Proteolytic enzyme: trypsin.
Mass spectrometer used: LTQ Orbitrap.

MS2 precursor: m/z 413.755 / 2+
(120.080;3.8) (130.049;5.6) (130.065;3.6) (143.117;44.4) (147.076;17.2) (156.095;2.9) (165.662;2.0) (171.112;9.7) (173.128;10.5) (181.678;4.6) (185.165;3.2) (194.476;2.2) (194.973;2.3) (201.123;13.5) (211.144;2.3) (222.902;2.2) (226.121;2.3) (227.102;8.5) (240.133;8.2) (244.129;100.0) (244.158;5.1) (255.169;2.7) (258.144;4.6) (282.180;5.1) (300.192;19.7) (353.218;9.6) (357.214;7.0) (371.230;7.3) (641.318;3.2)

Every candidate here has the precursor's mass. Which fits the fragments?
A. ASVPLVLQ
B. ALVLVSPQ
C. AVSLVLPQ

C. Count the b and y ions that match: 2 for A, 2 for B and 6 for C.

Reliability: 99%
Fragment annotation:
| m/z | ion |
|---|---|
| 130.049 | y1-NH3 |
| 143.117 | a2 |
| 147.076 | y1 |
| 171.112 | b2 |
| 173.128 | internal-SL-CO |
| 201.123 | internal-SL |
| 211.144 | internal-LP |
| 227.102 | y2-NH3 |
| 240.133 | b3-H2O |
| 244.129 | y2 |
| 258.144 | b3 |
| 282.180 | internal-VSL-H2O |
| 300.192 | internal-VSL |
| 353.218 | b4-H2O |
| 357.214 | y3 |
| 371.230 | b4 |